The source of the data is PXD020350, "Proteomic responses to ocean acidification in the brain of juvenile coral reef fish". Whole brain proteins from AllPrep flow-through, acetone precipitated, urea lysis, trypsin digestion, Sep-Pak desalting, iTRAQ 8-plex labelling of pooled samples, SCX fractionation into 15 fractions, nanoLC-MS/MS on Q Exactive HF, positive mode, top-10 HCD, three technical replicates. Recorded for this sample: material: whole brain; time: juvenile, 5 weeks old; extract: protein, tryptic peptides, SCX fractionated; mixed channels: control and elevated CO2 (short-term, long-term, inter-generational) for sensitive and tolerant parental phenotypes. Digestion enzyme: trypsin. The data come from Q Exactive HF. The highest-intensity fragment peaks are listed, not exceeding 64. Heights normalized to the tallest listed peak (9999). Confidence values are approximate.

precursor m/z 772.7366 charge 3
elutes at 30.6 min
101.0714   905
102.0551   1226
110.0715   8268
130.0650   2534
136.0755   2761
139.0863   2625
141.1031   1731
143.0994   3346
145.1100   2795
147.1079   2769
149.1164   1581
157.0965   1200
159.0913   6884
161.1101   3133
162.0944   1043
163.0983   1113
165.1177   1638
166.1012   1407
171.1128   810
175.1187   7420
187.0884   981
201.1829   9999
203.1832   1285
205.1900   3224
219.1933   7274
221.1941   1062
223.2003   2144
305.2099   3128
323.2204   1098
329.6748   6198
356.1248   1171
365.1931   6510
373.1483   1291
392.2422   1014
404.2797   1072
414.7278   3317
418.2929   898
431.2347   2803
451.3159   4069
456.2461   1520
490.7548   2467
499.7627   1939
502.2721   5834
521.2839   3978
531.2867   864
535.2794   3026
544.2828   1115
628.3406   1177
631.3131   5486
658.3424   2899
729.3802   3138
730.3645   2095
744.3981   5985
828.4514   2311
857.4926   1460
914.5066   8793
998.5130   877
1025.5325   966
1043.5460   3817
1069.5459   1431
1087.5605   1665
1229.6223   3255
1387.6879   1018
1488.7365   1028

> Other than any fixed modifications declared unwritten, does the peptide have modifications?
Yes: an iTRAQ 8-plex tag on the N-terminus.

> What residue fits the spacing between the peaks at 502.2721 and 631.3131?
The residue matching the gap of 129.0410 is glutamate (E), residue mass 129.0426.

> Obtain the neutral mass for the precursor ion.
Taking the proton mass 1.00728 off the m/z and then multiplying by 3 gives 2315.188 Da.

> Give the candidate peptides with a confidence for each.
1. (+304.21)-SEHAVTSAWEGLLEAGQAR - 99%

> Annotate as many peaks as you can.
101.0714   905 imm(Q)
102.0551   1226 imm(E)
110.0715   8268 imm(H)
130.0650   2534 unknown
136.0755   2761 unknown
139.0863   2625 unknown
141.1031   1731 unknown
143.0994   3346 unknown
145.1100   2795 unknown
147.1079   2769 unknown
149.1164   1581 unknown
157.0965   1200 unknown
159.0913   6884 imm(W)
161.1101   3133 unknown
162.0944   1043 unknown
163.0983   1113 unknown
165.1177   1638 unknown
166.1012   1407 unknown
171.1128   810 internal AV
175.1187   7420 y(1)
187.0884   981 unknown
201.1829   9999 unknown
203.1832   1285 unknown
205.1900   3224 unknown
219.1933   7274 unknown
221.1941   1062 unknown
223.2003   2144 unknown
305.2099   3128 whole tag
323.2204   1098 unknown
329.6748   6198 b(3)(2+)
356.1248   1171 unknown
365.1931   6510 b(4)(2+)
373.1483   1291 internal WEG
392.2422   1014 b(1)
404.2797   1072 unknown
414.7278   3317 b(5)(2+)
418.2929   898 unknown
431.2347   2803 y(4)
451.3159   4069 unknown
456.2461   1520 b(6)-H2O(2+)
490.7548   2467 unknown
499.7627   1939 b(7)-H2O(2+)
502.2721   5834 y(5)
521.2839   3978 b(2)
531.2867   864 unknown
535.2794   3026 b(8)-H2O(2+)
544.2828   1115 b(8)(2+)
628.3406   1177 unknown
631.3131   5486 y(6)
658.3424   2899 b(3)
729.3802   3138 b(4)
730.3645   2095 b(11)(2+)
744.3981   5985 y(7)
828.4514   2311 b(5)
857.4926   1460 unknown
914.5066   8793 y(9)
998.5130   877 b(7)-H2O
1025.5325   966 y(10)-H2O
1043.5460   3817 y(10)
1069.5459   1431 b(8)-H2O
1087.5605   1665 b(8)
1229.6223   3255 y(11)
1387.6879   1018 y(13)
1488.7365   1028 y(14)

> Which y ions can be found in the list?
y1, y4, y5, y6, y7, y9, y10, y11, y13 and y14.

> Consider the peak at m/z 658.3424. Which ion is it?
mz=658.3424; ion=b(3); description=the first 3 residues (SEH), charge 1+